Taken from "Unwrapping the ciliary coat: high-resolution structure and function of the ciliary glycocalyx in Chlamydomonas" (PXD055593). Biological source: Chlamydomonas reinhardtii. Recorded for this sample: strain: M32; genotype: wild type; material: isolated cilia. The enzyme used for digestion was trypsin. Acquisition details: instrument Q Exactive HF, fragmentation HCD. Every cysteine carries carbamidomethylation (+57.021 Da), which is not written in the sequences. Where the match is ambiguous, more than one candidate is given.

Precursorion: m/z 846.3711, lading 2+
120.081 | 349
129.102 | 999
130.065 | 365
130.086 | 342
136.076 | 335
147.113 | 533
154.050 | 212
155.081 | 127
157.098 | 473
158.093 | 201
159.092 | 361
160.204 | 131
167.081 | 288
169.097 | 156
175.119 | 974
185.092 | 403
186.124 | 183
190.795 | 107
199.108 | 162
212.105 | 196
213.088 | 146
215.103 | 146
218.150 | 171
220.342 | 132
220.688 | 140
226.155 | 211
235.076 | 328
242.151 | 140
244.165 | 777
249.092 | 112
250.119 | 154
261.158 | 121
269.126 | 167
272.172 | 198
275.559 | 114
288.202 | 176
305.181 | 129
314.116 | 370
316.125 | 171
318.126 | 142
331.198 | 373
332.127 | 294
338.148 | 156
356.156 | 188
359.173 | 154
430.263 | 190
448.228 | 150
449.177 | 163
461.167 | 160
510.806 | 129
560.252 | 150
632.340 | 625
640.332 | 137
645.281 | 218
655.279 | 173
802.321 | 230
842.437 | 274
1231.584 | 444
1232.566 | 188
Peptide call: PSM[Oxidation]EPGGGSMWEVSPK
Assignment confidence: highly likely
Other possibilities: none close
Monoisotopic mass: 1690.7331 Da | Explained intensity: 44% | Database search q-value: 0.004 | From protein: Uncharacterized protein (CHLRE_08g375050v5, A8IZF3) | Position in protein: 164-179 | Precursor neutral mass: 1690.728 Da | Peptide ends: one end was not made by the enzyme
Peaks accounted for: 129.102 y1-H2O, 130.086 y1-NH3, 147.113 y1, 157.098 a2, 159.092 immonium W, 167.081 b2-H2O, 185.092 b2, 212.105 internal-PGG, 226.155 y2-H2O, 244.165 y2, 269.126 internal-PGGG, 314.116 b3-H2O, 331.198 y3, 332.127 b3, 356.156 internal-PGGGS, 430.263 y4, 461.167 b4, 1231.584 y12